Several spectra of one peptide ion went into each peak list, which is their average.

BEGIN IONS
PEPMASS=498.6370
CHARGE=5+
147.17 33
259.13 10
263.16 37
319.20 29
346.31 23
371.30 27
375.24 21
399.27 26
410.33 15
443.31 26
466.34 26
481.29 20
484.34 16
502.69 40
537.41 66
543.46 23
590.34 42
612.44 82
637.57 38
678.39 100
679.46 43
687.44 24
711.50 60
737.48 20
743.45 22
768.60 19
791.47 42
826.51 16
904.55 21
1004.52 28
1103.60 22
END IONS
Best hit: AVHSAAM[+15.9949]AAGAFDAVVC[+57.0215]THHAHGGK
Reliability: high
Explained intensity: 29%
Fragment ions: y(1) (147.17); b(5) (466.34); b(6) (537.41); y(12)^2 (637.57); b(8)-18 (737.48); y(7) (743.45); y(14)^2 (768.60); b(9) or y(8)-18 (826.51); y(9) (1004.52); y(10) (1103.60)

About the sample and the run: The sample comes from Zea mays. Method used for fragmentation: HCD. Fragment tolerance: 0.5 m/z.